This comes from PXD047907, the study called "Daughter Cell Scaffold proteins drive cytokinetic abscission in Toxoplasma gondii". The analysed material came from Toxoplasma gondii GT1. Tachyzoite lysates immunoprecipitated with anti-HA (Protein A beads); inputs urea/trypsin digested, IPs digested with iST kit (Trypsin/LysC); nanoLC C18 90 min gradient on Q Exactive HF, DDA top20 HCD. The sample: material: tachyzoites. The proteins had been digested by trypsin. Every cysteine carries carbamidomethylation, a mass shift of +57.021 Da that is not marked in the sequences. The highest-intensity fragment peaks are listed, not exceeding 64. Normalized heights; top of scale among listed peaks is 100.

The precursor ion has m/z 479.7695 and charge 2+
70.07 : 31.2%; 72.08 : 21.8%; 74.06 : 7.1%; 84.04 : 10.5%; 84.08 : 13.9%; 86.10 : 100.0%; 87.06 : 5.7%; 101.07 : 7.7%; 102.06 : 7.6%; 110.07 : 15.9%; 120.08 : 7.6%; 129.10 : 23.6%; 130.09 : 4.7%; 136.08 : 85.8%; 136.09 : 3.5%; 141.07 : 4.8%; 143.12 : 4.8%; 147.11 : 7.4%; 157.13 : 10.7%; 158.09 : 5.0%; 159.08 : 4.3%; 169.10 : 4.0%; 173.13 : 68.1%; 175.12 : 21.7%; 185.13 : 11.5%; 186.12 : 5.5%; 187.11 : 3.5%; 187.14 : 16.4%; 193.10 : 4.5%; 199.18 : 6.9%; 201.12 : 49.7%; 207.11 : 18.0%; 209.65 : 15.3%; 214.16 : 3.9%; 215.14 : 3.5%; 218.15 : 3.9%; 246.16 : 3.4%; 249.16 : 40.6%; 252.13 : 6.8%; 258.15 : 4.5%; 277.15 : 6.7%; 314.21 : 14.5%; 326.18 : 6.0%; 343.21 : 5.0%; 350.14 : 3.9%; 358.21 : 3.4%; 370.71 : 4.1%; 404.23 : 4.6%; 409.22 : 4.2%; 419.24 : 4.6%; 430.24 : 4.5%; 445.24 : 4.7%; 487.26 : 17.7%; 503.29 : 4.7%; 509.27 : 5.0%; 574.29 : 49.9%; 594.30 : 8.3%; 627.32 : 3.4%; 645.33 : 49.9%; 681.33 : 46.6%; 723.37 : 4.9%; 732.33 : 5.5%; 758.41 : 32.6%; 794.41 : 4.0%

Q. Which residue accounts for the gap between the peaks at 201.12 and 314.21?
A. Measured gap 113.09 versus residue mass 113.08: a match to leucine or isoleucine (L/I).

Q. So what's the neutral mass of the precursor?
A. A neutral mass of 957.524 Da follows from (m/z − 1.00728) × 2.

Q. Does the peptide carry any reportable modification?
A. No, nothing to report.

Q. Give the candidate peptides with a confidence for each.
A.
  SILASGSPAR (prob. 0.99)

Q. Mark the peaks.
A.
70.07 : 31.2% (imm P); 72.08 : 21.8% (?); 74.06 : 7.1% (?); 84.04 : 10.5% (?); 84.08 : 13.9% (?); 86.10 : 100.0% (imm L/I); 87.06 : 5.7% (?); 101.07 : 7.7% (?); 102.06 : 7.6% (?); 110.07 : 15.9% (?); 120.08 : 7.6% (?); 129.10 : 23.6% (?); 130.09 : 4.7% (?); 136.08 : 85.8% (?); 136.09 : 3.5% (?); 141.07 : 4.8% (AS-H2O internal); 143.12 : 4.8% (?); 147.11 : 7.4% (?); 157.13 : 10.7% (LA-CO internal); 158.09 : 5.0% (y1-NH3); 159.08 : 4.3% (AS internal); 169.10 : 4.0% (PA internal); 173.13 : 68.1% (a2); 175.12 : 21.7% (y1); 185.13 : 11.5% (LA internal); 186.12 : 5.5% (?); 187.11 : 3.5% (?); 187.14 : 16.4% (?); 193.10 : 4.5% (?); 199.18 : 6.9% (?); 201.12 : 49.7% (b2); 207.11 : 18.0% (?); 209.65 : 15.3% (?); 214.16 : 3.9% (?); 215.14 : 3.5% (?); 218.15 : 3.9% (?); 246.16 : 3.4% (y2); 249.16 : 40.6% (?); 252.13 : 6.8% (?); 258.15 : 4.5% (?); 277.15 : 6.7% (?); 314.21 : 14.5% (b3); 326.18 : 6.0% (y3-NH3); 343.21 : 5.0% (y3); 350.14 : 3.9% (?); 358.21 : 3.4% (?); 370.71 : 4.1% (y8-H2O 2+); 404.23 : 4.6% (?); 409.22 : 4.2% (?); 419.24 : 4.6% (?); 430.24 : 4.5% (y4); 445.24 : 4.7% (?); 487.26 : 17.7% (y5); 503.29 : 4.7% (?); 509.27 : 5.0% (?); 574.29 : 49.9% (y6); 594.30 : 8.3% (?); 627.32 : 3.4% (y7-H2O); 645.33 : 49.9% (y7); 681.33 : 46.6% (?); 723.37 : 4.9% (?); 732.33 : 5.5% (?); 758.41 : 32.6% (y8); 794.41 : 4.0% (?)